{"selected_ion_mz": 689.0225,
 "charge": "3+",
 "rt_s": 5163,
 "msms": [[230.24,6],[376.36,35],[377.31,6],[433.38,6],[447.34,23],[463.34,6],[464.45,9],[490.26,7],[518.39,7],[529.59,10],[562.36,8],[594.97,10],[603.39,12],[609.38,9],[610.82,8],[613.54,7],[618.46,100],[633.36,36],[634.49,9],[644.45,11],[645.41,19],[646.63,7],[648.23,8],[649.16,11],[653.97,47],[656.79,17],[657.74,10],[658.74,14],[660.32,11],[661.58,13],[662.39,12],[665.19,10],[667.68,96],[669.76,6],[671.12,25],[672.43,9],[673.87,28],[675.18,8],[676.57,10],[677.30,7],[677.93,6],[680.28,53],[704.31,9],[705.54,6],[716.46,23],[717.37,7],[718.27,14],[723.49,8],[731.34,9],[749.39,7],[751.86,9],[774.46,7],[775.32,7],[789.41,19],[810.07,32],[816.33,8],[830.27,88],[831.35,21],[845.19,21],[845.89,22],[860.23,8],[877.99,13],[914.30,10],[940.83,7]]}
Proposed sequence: (tmt)-AM(ox)DPAVPNM(ox)MIDAAK(tmt)
Probability correct: 0.90
Other candidates: (tmt)-AM(ox)DPAVPNMM(ox)IDAAK(tmt) (0.05)
Positional isomers that this scan does not fully resolve.
PTMs: a TMT 6/10/11-plex tag on the N-terminus, oxidation on M2, oxidation on M9 and a TMT 6/10/11-plex tag on K15
Elemental formula: C82[13C]8H151N19[15N]2O27S3
Calculated monoisotopic mass: 2064.0460 Da
Error: -0.1 ppm
Backbone bonds with an ion: 9 of 14
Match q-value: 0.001
Source protein: Protein diaphanous homolog 1 (DIAPH1, O60610)
Stretches of unproven order: A1-D3, P4-A5, N8-M9, M10-I11
Matched peaks (top candidate): y1 +K(tmt) = 376.36, y2 +A = 447.34, y3 +A = 518.39, y4 +D = 633.36, y9 2+ = 618.46, y10 2+ +V = 667.68, y12 2+ +PA = 751.86, b5 = 731.34, b6 +V = 830.27, b7 2+ +P = 464.45, b9 2+ +NM(ox) = 594.97, b12 2+ +MID = 774.46, b14 2+ +AA = 845.89, b4 or b10 2+ = 660.32, y1 M+1 = 377.31, y4 M+1 = 634.49, b6 M+1 = 831.35

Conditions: The biological source of the sample is Homo sapiens. Sample conditions: run type: fraction series; material: hiPSC-derived pancreatic endocrine cells and adult pancreatic islets (mixed in TMT pool); extract: basic pH reversed-phase peptide fraction. The sample was digested using trypsin. Peptides were fragmented with CID and the spectra were recorded on Orbitrap Fusion. Fragment m/z values are accurate only to about 0.5.